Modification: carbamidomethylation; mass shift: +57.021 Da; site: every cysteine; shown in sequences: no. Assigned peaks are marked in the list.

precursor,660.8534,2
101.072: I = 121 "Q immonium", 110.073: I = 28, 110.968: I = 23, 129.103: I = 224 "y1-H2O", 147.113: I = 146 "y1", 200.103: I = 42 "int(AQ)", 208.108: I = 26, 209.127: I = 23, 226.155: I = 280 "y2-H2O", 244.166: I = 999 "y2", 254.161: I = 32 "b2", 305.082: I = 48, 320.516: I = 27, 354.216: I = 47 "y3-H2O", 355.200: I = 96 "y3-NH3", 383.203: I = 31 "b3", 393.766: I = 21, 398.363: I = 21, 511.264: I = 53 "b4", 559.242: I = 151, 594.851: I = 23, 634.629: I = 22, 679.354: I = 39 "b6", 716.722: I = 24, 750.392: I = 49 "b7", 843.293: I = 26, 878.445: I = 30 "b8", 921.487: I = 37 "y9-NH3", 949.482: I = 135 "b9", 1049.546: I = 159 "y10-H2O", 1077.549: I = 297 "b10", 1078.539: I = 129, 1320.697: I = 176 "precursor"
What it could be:
1) RPEQPAAQAQPK, 0.99
Formula: C56H93N19O18
Mass error: -1.8 ppm
Cleavages seen: 9 of 11
Taxon: Sordaria macrospora

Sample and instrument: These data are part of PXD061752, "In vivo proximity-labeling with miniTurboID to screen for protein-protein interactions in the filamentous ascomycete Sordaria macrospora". The sample derives from Sordaria macrospora. Conditions of this sample: material: mycelium, biotin affinity-enriched proteins; medium: Biomalt maize medium. The enzyme used for digestion was trypsin. The data come from Q Exactive HF. Processing: isotope clusters collapsed and converted to charge 1; other peaks left as measured.